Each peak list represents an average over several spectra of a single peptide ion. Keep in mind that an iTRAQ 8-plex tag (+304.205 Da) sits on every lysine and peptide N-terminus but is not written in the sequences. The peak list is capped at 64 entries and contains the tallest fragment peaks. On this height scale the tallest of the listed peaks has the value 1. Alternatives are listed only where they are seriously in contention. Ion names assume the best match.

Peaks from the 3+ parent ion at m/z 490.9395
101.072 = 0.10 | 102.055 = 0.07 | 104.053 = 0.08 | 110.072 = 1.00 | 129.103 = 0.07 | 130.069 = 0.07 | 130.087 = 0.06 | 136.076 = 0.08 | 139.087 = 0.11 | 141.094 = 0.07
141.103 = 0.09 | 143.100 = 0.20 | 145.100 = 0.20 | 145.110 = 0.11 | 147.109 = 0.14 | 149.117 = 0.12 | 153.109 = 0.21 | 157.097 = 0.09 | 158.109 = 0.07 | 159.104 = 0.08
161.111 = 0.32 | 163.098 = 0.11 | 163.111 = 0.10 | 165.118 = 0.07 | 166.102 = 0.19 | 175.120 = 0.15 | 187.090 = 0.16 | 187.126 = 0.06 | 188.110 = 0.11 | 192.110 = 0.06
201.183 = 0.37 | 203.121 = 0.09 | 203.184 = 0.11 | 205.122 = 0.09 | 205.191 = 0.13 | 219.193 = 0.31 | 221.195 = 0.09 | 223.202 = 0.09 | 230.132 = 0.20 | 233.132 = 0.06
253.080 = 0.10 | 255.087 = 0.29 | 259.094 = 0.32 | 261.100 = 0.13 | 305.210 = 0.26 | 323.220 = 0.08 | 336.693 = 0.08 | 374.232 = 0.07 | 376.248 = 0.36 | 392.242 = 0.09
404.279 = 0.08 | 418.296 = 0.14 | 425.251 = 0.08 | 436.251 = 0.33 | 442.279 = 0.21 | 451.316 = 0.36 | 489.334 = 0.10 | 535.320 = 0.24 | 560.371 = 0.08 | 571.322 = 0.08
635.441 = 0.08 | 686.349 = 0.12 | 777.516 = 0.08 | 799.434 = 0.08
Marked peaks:
- y_1+ +R, 175.12
- y_4+ +PGI, 442.28
- y_5+ +E, 571.32
- y_6+ +D, 686.35
- y_7+ +I, 799.43
- b_1+ +M, 436.25
- b_2+ +V, 535.32
- b_3++ +H, 336.69
- y_4-NH3+, 425.25
- Imm-E, 102.06
- Imm-M, 104.05
- Imm-H, 110.07
- tag ion, 305.21
Candidate sequences:
  MVHIDEPGIR - very high
Chemical formula: C57[13C]7H107N18[15N]O18S | Matched intensity: 28% | Species: Escherichia coli | Order taken from the database: P7-I9

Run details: Species of origin: Escherichia coli. Frag. method: HCD.